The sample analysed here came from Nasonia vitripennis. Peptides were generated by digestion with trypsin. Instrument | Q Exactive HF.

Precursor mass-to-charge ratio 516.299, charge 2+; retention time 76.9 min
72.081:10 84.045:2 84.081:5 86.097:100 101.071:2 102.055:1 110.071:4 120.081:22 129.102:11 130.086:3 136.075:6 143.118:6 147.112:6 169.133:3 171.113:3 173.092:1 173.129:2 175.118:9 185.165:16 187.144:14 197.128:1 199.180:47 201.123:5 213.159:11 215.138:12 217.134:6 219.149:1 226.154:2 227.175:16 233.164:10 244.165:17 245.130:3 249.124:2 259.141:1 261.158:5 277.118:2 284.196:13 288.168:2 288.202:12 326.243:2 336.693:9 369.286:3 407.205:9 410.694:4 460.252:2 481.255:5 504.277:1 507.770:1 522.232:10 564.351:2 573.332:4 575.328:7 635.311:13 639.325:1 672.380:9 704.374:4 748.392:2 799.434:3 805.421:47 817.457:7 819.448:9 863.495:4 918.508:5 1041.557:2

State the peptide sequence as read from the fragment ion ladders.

The neutral mass calculated from the precursor m/z 516.299 and charge 2+ is 1030.583 Da.

The y ions, taken from the C-terminus, build up from water plus a proton (19.018):
y1 175.118: +156.100 = R
y3 407.205: +232.087 = possibly M + T
y4 522.232: +115.027 = D
y5 635.311: +113.079 = L/I
y7 805.421: +170.110 = possibly A + V, or G + L/I
y8 918.508: +113.087 = L/I
End of the y ladder to MH+: 113.08 = L/I

b series, N-terminal end first, starting from the mass of a proton (1.007):
b2 227.175: +226.168 = possibly L/I + L/I
b3 284.196: +57.021 = G

Across the two ladders, b 284.196 to the complement of y 635.311: 113.09 = L/I

That gives LLGLLD<232.087>R; these steps do not settle the rest. Each L may be isoleucine.

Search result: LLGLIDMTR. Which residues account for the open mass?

232.087: MT, 232.088 by calculation
The whole peptide comes to 1030.585 Da, against 1030.583 measured.

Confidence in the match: secure
Labelled peaks: 175.118 is y1, 407.205 is y3, 522.232 is y4, 635.311 is y5, 805.421 is y7, 918.508 is y8, 227.175 is b2, 284.196 is b3, 259.141 is y2-NH3, 199.180 is a2, 143.118 is int LG-CO, 171.113 is int LG, 86.097 is L/I immonium